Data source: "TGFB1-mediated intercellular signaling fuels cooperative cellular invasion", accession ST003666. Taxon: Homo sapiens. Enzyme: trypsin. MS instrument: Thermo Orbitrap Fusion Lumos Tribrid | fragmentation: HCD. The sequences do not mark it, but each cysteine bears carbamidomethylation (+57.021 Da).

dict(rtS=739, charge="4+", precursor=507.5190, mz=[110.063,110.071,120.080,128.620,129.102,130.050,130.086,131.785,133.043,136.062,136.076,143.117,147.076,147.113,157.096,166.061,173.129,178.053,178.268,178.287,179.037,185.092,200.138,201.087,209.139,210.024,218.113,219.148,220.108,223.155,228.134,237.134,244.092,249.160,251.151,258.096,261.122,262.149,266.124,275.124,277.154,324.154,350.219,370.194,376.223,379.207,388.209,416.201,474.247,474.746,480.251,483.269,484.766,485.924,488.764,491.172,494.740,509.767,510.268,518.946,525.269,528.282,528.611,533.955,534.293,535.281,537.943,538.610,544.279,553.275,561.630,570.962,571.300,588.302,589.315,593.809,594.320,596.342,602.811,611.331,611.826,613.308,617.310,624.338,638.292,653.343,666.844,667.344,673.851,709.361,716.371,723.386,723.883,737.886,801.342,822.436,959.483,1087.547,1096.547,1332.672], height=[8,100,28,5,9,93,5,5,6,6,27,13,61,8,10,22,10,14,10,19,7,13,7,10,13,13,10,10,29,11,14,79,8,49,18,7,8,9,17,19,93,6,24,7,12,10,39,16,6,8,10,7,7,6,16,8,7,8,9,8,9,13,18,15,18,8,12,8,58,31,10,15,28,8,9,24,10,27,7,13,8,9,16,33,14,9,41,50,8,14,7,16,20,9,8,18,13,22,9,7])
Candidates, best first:
* VHIHHPPEASVQIHQVAQ, 99%
Calculated mass: 2026.0497 Da; Precursor error: -1.4 ppm; Matched intensity: 49%; Protein match: Latent-transforming growth factor beta-binding protein 2 (LTBP2, Q14767); Residues: 476-493; Protein's organism: Homo sapiens; Termini: one end was not made by the enzyme
Explained peaks: {"110.07": "immonium H", "130.05": "y1-NH3", "237.13": "b2", "147.08": "y1", "544.28": "b10-H2O^2", "667.34": "b12^2 M+1", "666.84": "b12^2", "388.21": "int HIH", "624.34": "b5", "553.28": "b10^2", "571.30": "b15^3 M+1", "596.34": "a5", "350.22": "b3", "593.81": "b11-H2O^2", "1087.55": "b10-H2O", "723.88": "b13^2 M+1", "723.39": "b13^2", "570.96": "b15^3", "528.28": "b14^3", "209.14": "a2", "379.21": "int QIH", "201.09": "y2-NH3", "218.11": "y2", "525.27": "int HIHH", "510.27": "b9^2 M+1", "509.77": "b9^2", "1332.67": "b12", "602.81": "b11^2", "324.15": "int PPE", "474.25": "b8^2"}